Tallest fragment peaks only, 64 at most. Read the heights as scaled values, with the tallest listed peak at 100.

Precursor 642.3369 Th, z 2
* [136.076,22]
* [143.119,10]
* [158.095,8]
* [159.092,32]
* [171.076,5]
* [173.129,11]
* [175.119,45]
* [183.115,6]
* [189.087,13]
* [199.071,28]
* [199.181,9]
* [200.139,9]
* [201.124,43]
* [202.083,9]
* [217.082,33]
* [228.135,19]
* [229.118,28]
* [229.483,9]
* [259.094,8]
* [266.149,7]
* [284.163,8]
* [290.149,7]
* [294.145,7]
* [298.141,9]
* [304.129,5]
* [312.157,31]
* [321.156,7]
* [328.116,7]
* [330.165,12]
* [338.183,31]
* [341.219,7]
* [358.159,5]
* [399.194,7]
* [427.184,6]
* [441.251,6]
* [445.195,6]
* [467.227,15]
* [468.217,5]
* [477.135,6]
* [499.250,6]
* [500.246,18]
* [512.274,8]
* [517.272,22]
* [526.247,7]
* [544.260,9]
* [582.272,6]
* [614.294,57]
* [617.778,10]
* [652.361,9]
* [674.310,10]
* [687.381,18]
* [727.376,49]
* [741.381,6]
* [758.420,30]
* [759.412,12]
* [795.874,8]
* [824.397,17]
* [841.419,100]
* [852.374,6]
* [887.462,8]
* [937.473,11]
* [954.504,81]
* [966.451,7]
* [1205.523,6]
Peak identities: y1 +R (175.119), y2 +Y (338.183), y3 +E (467.227), y4 +F (614.294), y5 +L (727.376), y6 +N (841.419), y7 +L (954.504), b2 +ES (217.082), b3 +I (330.165), y1-NH3 (158.095), y2-NH3 (321.156), y6-NH3 (824.397), y7-NH3 (937.473), b2-H2O (199.071), b3-H2O (312.157), b6-H2O (652.361), a2 (189.087), int SI-CO (173.129), int SI-H2O (183.115), int LN-CO (200.139), int SI (201.124), int LN (228.135), int ILN (341.219), Imm-Y (136.076)
Candidates, best first:
1) ESILNLFEYR, probability 99%
Calculated mass: 1282.6558 Da | Measured neutral mass: 1282.659 Da | Residues the ladder does not order: E1-S2

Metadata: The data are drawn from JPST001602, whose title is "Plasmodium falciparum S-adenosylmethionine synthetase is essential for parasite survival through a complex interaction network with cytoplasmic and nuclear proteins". Sample details: organism: Plasmodium falciparum; strain: NF54; extract: streptavidin pull-down of biotinylated proteins; method: nanoLC-MS/MS Orbitrap Exploris 480 DDA positive mode. Enzyme: trypsin. Ion dissociation was performed by HCD.